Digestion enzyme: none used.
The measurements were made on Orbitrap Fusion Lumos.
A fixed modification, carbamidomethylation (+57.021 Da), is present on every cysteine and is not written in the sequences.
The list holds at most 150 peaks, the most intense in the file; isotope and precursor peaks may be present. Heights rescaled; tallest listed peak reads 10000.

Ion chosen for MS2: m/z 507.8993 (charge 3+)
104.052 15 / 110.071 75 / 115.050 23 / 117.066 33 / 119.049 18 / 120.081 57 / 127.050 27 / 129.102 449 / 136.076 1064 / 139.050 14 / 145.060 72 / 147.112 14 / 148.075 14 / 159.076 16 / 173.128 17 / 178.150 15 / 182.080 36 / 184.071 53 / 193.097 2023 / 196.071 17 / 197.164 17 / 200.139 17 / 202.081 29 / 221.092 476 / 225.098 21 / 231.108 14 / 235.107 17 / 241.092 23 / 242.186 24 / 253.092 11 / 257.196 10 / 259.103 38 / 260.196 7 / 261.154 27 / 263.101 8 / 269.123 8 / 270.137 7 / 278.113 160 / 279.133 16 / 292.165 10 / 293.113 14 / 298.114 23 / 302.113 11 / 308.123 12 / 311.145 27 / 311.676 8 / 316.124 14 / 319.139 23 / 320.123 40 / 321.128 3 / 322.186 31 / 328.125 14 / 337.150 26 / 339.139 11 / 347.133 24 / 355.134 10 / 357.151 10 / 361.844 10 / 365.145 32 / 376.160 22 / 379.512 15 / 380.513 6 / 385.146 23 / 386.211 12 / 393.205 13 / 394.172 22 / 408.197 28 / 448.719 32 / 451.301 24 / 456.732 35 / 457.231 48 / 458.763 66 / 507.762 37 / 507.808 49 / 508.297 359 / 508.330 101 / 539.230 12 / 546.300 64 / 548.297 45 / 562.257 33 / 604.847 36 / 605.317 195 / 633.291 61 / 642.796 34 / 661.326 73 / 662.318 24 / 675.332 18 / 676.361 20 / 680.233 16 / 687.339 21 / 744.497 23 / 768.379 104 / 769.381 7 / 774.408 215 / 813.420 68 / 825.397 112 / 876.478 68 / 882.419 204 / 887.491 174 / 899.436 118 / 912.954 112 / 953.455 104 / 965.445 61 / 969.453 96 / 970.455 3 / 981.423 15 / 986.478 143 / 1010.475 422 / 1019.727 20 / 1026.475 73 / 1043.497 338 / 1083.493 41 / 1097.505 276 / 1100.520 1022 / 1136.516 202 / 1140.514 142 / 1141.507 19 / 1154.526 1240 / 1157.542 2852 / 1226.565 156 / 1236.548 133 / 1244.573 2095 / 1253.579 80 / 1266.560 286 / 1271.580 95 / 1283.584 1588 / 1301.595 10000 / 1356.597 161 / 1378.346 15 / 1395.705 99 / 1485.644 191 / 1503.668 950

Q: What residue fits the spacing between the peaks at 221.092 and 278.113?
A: Gap 57.021: glycine (G), residue mass 57.021.

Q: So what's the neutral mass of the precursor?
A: The neutral mass is 1520.676 Da, from (m/z − 1.00728) × 3.

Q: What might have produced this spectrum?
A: GYGSGGGSGGYGSRRF, probability 99%

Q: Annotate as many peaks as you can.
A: 115.050 = int. GG, 117.066 = int. GS-CO, 120.081 = F immonium, 127.050 = int. GS-H2O, 136.076 = Y immonium, 145.060 = int. GS, 148.075 = y1-H2O, 184.071 = int. GSG-H2O, 193.097 = a2, 202.081 = int. GSG, 221.092 = b2, 259.103 = int. GSGG, 278.113 = b3, 308.123 = int. YGS, 311.676 = y5++, 322.186 = y2, 337.150 = a4, 347.133 = b4-H2O, 365.145 = b4, 393.205 = y6++, 548.297 = y4-NH3, 605.317 = y5-NH3, 768.379 = y6-NH3, 769.381 = y6-NH3 isotope, 825.397 = y7-NH3, 882.419 = y8-NH3, 969.453 = y9-NH3, 970.455 = y9-NH3 isotope, 986.478 = y9, 1026.475 = y10-NH3, 1043.497 = y10, 1083.493 = y11-NH3, 1100.520 = y11, 1140.514 = y12-NH3, 1157.542 = y12, 1226.565 = y13-H2O, 1244.573 = y13, 1283.584 = y14-H2O, 1301.595 = y14, 1356.597 = b15